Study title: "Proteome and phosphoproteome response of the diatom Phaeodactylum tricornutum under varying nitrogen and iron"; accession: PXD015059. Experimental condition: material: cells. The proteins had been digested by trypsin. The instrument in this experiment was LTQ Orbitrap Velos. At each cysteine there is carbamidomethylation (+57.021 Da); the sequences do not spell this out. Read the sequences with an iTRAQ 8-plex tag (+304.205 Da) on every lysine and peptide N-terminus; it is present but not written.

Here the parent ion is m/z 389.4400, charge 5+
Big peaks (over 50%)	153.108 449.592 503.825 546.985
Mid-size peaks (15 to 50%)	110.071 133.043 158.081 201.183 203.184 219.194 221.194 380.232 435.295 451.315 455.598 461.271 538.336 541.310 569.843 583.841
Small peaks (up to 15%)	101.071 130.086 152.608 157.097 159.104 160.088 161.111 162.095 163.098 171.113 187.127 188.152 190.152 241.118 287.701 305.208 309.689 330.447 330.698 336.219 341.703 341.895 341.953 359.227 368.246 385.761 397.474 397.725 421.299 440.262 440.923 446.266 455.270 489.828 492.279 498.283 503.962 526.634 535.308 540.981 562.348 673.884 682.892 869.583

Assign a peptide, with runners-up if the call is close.
  LRPVVHCPTQK, 90%

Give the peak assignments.
451.315 is y1 | 287.701 is b2++ | 385.761 is b4++ | 869.583 is b5 | 435.295 is b5++ | 503.825 is b6++ | 336.219 is b6+++ | 583.841 is b7++ | 682.892 is b9++ | 455.598 is b9+++ | 498.283 is b10+++ | 562.348 is y2-NH3 | 380.232 is y4-H2O++ | 673.884 is b9-H2O++ | 101.071 is imm Q | 110.071 is imm H | 133.043 is imm C(cam)

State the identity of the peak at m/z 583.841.
m/z 583.841 represents b7++, namely the first 7 residues (LRPVVHC), charge 2+.

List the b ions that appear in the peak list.
b2, b4, b5, b6, b7, b9 and b10.